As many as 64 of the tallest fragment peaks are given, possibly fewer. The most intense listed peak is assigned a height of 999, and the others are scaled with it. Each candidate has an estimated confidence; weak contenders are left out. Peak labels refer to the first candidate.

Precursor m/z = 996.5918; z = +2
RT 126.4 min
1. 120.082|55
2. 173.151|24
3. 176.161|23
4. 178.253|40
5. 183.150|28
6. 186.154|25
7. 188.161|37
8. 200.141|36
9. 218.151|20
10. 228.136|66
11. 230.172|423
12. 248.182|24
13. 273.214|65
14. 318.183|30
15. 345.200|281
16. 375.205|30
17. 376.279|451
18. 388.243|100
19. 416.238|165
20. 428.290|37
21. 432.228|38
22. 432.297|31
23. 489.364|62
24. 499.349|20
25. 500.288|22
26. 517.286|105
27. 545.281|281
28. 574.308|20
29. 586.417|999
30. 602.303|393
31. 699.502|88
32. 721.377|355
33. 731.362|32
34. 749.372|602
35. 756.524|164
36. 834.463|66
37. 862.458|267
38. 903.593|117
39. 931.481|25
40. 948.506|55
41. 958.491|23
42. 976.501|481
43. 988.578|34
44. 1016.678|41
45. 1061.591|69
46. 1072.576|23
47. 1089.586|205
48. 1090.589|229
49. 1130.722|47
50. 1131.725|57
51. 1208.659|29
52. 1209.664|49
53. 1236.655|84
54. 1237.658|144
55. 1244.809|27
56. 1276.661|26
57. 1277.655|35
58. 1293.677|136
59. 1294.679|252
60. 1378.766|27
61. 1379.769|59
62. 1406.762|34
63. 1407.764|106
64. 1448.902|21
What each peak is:
y(1) +K[TMT6plex] 376.279
y(2) +L 489.364
y(3) +P 586.417
y(4) +L 699.502
y(5) +G 756.524
y(6) +F 903.593
y(7) +L 1016.678
y(8) +N 1130.722
b(1) +[TMT6plex]-D 345.200
b(2) +A 416.238
b(3) +E 545.281
b(4) +G 602.303
b(5) +F 749.372
b(6) +I 862.458
b(7) +N 976.501
b(8) +L 1089.586
b(9) +F 1236.655
b(10) +G 1293.677
b(11) +L 1406.762
b(5)-H2O 731.362
b(7)-H2O 958.491
b(10)-NH3 1276.661
a(2) 388.243
a(3) 517.286
a(4) 574.308
a(5) 721.377
a(6) 834.463
a(7) 948.506
a(8) 1061.591
a(9) 1208.659
a(11) 1378.766
int IN-CO 200.141
int IN 228.136
int GFI 318.183
int FIN 375.205
int GFIN 432.228
imm(F) 120.082
whole tag 230.172
b(8) 13C 1090.589
y(8) 13C 1131.725
b(10)-NH3 13C 1277.655
Peptide: [TMT6plex]-DAEGFINLFGLPLK[TMT6plex]
Match confidence: secure
PTMs: a TMT 6/10/11-plex tag on the N-terminus and a TMT 6/10/11-plex tag on K14
Elemental formula: C89[13C]8H152N18[15N]2O24
Precursor mass error: +9.7 ppm
Bond coverage: 13 of 13
Protein: Argininosuccinate synthase (argG, B8FWX2)
Residues the ladder does not order: none

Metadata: Taxonomy: Desulfitobacterium hafniense DCB-2. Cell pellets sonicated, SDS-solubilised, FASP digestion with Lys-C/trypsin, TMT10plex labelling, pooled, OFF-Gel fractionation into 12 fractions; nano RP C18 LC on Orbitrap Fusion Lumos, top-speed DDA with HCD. Recorded for this sample: strain: DCB-2; material: cells; extract: OFF-Gel peptide fraction; fraction: 01. Protease for the digest: trypsin. The mass spectrometer used was Orbitrap Fusion Lumos, with HCD as the fragmentation method.